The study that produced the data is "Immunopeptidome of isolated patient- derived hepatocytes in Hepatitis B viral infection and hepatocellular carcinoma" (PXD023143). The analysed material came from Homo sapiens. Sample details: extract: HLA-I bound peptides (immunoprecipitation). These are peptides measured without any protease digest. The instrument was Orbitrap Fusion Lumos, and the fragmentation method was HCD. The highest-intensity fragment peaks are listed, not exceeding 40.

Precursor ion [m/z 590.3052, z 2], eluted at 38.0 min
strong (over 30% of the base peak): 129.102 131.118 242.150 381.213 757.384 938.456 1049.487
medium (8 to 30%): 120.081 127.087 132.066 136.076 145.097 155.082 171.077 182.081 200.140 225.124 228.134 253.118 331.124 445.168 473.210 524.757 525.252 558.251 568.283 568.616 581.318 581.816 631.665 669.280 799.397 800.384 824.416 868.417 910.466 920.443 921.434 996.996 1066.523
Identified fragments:
y1: 182.081
y2: 253.118
y3: 381.213
y7: 824.416
y8: 938.456
y9: 1066.523
b2: 242.150
b7: 799.397
y8-H2O: 920.443
y8-NH3: 921.434
y9-NH3: 1049.487
y9-H2O^2: 524.757
y9-NH3^2: 525.252
b2-NH3: 225.124
b6-NH3: 669.280
b8-NH3: 910.466
KA internal: 200.140
NI internal: 228.134
NSE internal: 331.124
NSEN internal: 445.168
imm. Y: 136.076
Ranked matches:
1. IQNSENIKAY	confident
PTMs: none; Precursor mass error: +2.3 ppm; Bond coverage: 6 of 9; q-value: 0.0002; Observed mass: 1178.596 Da